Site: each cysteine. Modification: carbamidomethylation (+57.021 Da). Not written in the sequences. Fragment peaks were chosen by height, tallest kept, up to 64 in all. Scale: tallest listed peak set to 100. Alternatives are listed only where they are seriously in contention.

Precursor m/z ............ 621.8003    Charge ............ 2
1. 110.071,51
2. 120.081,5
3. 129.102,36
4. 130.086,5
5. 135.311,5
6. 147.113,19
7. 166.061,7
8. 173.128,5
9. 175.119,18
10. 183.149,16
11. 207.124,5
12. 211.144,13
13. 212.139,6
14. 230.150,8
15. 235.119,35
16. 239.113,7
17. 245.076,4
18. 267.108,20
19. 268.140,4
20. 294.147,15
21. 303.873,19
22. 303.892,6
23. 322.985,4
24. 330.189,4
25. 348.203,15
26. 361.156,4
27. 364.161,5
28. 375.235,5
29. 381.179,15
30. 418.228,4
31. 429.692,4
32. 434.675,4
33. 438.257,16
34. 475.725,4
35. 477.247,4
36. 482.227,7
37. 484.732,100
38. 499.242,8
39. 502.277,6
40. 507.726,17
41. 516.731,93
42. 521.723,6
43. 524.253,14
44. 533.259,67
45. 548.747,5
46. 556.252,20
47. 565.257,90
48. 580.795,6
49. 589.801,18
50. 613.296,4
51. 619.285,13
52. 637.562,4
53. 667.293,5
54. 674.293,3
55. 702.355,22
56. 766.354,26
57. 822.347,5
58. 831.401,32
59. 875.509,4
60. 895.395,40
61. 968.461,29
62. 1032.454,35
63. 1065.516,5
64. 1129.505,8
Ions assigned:
147.113 y1
294.147 y2
381.179 y3
482.227 y4
619.285 y5
766.354 y6
895.395 y7
1032.454 y8
516.731 y8(2+)
1129.505 y9
565.257 y9(2+)
211.144 b2
348.203 b3
477.247 b4
548.747 b9(2+)
129.102 y1-H2O
130.086 y1-NH3
230.150 y2-CH4SO
418.228 y4-CH4SO
702.355 y6-CH4SO
831.401 y7-CH4SO
968.461 y8-CH4SO
484.732 y8-CH4SO(2+)
507.726 y8-H2O(2+)
1065.516 y9-CH4SO
533.259 y9-CH4SO(2+)
556.252 y9-H2O(2+)
330.189 b3-H2O
183.149 a2
589.801 p-CH4SO(2+)
207.124 internal-PH-CO
235.119 internal-PH
239.113 internal-HT
267.108 internal-HE
364.161 internal-PHE
110.071 immonium H
120.081 immonium F
Ranked matches:
1. IPHEFHTSM[+15.9949]K | 0.99
Elemental formula: C55H83N15O16S | Intensity explained: 84% | Backbone bonds with an ion: 9 of 9 | Taxon: Homo sapiens | Stretches of unproven order: none

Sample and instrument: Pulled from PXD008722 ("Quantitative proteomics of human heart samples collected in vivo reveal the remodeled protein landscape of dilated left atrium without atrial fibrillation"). The material is from Homo sapiens. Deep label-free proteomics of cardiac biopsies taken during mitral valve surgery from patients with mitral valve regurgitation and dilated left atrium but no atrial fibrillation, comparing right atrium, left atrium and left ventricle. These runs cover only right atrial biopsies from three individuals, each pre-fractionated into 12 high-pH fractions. Experimental condition: material: right atrium biopsy; clinical group: mitral valve regurgitation; fraction: 1. Digestion protease: trypsin. Peptides were fragmented with HCD and the spectra were recorded on Q Exactive.